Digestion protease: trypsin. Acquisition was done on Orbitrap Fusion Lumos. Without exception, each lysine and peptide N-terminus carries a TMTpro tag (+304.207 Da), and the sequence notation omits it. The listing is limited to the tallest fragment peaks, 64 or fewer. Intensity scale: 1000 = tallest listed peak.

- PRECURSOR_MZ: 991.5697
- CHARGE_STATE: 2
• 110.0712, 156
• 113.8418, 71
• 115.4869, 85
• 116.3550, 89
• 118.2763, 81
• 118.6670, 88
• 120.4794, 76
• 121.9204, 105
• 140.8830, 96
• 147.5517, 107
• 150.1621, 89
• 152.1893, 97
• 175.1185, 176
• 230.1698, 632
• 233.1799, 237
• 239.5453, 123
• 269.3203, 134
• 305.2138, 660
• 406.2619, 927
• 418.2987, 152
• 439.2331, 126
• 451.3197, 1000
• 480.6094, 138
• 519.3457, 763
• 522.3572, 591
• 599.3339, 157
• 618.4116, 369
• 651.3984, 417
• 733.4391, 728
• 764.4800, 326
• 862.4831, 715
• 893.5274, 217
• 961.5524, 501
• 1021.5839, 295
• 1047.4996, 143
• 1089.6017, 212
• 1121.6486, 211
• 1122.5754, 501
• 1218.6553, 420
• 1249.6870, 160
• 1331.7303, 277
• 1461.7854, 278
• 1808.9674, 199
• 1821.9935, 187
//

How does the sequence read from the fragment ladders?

Charge 2+ and m/z 991.5697 put the neutral mass of the precursor at 1981.125 Da.

y ladder as read from the C-terminus, with water plus a proton (19.018) as the base:
y1 451.3197: +432.3019 = K(+304.21)
y2 522.3572: +71.0375 = A
y3 651.3984: +129.0412 = E
y4 764.4800: +113.0816 = L/I
y5 893.5274: +129.0474 = E
y6 1021.5839: +128.0565 = Q
y8 1249.6870: +228.1031 = a mass that would fit D + L/I, or E + V, or M + P, or N + N
Last y ion to MH+: 732.45 = an unresolved gap

Reading the b ions from the N-terminus, with a proton (1.007) as the start:
b1 406.2619: +405.2546 = T with the terminal +304.21
b2 519.3457: +113.0838 = L/I
b3 618.4116: +99.0659 = V
b4 733.4391: +115.0275 = D
b5 862.4831: +129.0440 = E
b6 961.5524: +99.0693 = V
b7 1089.6017: +128.0493 = Q
b8 1218.6553: +129.0536 = E
b9 1331.7303: +113.0750 = L/I
How far from the last b ion to MH+ minus water? 632.39 = an unresolved gap

The matching peptide is TLVDEVQELEAK; 1981.123 Da is its calculated mass. The ladders do not distinguish L from I.

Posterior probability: 0.99
Ion assignments: {"whole tag": 305.2138, "b1": 406.2619, "y1": 451.3197, "b2": 519.3457, "y2": 522.3572, "b3": 618.4116, "y3": 651.3984, "b4": 733.4391, "y4": 764.4800, "b5": 862.4831, "y5": 893.5274, "b6": 961.5524, "y6": 1021.5839, "b7": 1089.6017, "b8": 1218.6553, "y8": 1249.6870, "b9": 1331.7303}